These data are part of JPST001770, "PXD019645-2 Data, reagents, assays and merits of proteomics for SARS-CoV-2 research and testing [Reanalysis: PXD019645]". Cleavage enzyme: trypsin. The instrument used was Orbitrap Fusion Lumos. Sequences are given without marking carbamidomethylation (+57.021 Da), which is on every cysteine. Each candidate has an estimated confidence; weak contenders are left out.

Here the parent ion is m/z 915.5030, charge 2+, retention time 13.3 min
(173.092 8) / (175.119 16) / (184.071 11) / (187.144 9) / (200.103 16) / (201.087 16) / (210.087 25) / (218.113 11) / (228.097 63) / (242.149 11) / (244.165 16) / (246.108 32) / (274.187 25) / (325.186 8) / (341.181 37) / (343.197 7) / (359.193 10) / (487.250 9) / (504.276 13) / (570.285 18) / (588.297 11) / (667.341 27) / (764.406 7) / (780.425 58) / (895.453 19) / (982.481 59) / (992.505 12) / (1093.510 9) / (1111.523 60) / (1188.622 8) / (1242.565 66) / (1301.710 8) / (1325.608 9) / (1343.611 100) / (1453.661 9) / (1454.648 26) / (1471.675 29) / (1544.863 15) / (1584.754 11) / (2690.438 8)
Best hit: EGVPPTALFHPMPVLPK [tentative, 60%] / RELEGKLATLSDQVNR selected as M+1 [doubtful, 5%]
Observed mass: 1828.991 Da
Matched peaks, assuming the first: 244.17 is y2 | 1544.86 is y14